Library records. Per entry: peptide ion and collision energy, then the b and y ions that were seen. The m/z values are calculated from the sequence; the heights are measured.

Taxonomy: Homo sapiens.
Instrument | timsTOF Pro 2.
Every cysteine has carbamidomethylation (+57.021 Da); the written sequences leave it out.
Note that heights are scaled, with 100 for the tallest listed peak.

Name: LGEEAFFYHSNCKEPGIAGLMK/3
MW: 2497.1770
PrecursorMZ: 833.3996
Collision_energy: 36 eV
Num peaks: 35
278.153 48 y2
300.155 74 b3
429.198 54 b4
448.259 64 y4
500.235 55 b5
519.296 59 y5
602.315 56 y11²⁺
632.380 23 y6
647.304 30 b6
659.336 25 y12²⁺
689.401 45 y7
702.852 29 y13²⁺
728.304 56 b12²⁺
771.382 11 y14²⁺
786.454 100 y8
792.351 45 b13²⁺
794.372 29 b7
852.913 49 y15²⁺
856.872 63 b14²⁺
915.497 23 y9
926.448 89 y16²⁺
990.451 12 b17²⁺
999.982 85 y17²⁺
1035.500 68 y18²⁺
1054.481 83 b19²⁺
1094.494 30 b9
1100.022 31 y19²⁺
1111.023 51 b20²⁺
1164.543 26 y20²⁺
1176.543 34 b21²⁺
1181.526 13 b10
1193.054 56 y21²⁺
1203.622 22 y11
1317.665 25 y12
1404.697 13 y13

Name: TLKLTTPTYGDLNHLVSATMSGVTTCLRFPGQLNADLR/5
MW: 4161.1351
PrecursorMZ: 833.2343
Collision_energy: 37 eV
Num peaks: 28
288.203 50 y2
343.234 28 b3
403.230 53 y3
428.761 44 b8²⁺
474.267 20 y4
492.267 41 y9²⁺
557.366 84 b5
588.310 57 y5
643.852 39 y11²⁺
658.413 63 b6
700.394 43 y12²⁺
701.394 47 y6
780.409 100 y13²⁺
830.933 22 y14²⁺
834.951 43 b15²⁺
881.457 61 y15²⁺
884.486 39 b16²⁺
930.991 50 y16²⁺
959.502 73 y17²⁺
963.520 22 b18²⁺
983.527 27 y9
1003.018 39 y18²⁺
1014.044 53 b19²⁺
1068.538 30 y19²⁺
1079.564 41 b20²⁺
1130.595 40 y10
1151.591 9 b22²⁺
1304.173 38 y24²⁺

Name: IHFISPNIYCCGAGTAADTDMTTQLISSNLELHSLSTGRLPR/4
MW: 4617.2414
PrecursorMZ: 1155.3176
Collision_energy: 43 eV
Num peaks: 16
398.219 20 b3
543.293 70 b9²⁺
598.335 44 b5
809.430 58 b7
881.906 100 b16²⁺
922.515 52 b8
997.063 70 y18²⁺
1061.092 40 y19²⁺
1082.975 50 b20²⁺
1085.578 20 b9
1162.140 42 y21²⁺
1227.660 84 y22²⁺
1335.698 96 y24²⁺
1393.211 44 y25²⁺
1428.730 46 y26²⁺
1543.283 58 y29²⁺

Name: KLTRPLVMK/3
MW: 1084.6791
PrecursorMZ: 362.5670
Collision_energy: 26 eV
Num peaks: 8
278.153 96 y2
294.183 16 y5²⁺
377.222 74 y3
490.306 12 y4
499.335 38 b4
587.359 13 y5
709.472 12 b6
844.507 100 y7

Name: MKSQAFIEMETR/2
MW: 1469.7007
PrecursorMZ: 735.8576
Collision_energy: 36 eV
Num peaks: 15
260.143 11 b2
276.167 30 y2
347.175 100 b3
405.209 12 y3
536.250 64 y4
546.270 13 b5
665.292 16 y5
693.339 29 b6
778.376 22 y6
925.445 51 y7
935.466 18 b8
996.482 13 y8
1124.541 23 y9
1211.573 57 y10
1339.667 7 y11

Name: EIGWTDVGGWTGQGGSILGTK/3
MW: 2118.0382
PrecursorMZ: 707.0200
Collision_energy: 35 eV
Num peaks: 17
248.160 19 y2
300.155 19 b3
418.266 61 y4
459.256 18 y10²⁺
509.780 37 y11²⁺
531.350 23 y5
587.282 100 b5
618.382 18 y6
675.404 40 y7
702.309 16 b6
732.425 95 y8
801.378 19 b7
860.484 16 y9
915.421 19 b9
917.505 89 y10
1018.553 50 y11
1101.500 63 b10

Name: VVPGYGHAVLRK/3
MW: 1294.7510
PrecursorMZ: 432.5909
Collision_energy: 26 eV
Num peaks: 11
362.235 63 y6²⁺
390.746 53 y7²⁺
416.298 40 y3
472.277 75 y8²⁺
500.788 78 y9²⁺
515.366 42 y4
549.314 100 y10²⁺
586.404 40 y5
723.462 42 y6
780.484 21 y7
1000.569 40 y9

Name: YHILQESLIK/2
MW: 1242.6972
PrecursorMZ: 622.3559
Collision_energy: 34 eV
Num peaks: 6
301.130 45 b2
373.281 25 y3
414.214 75 b3
460.313 42 y4
830.498 76 y7
943.582 100 y8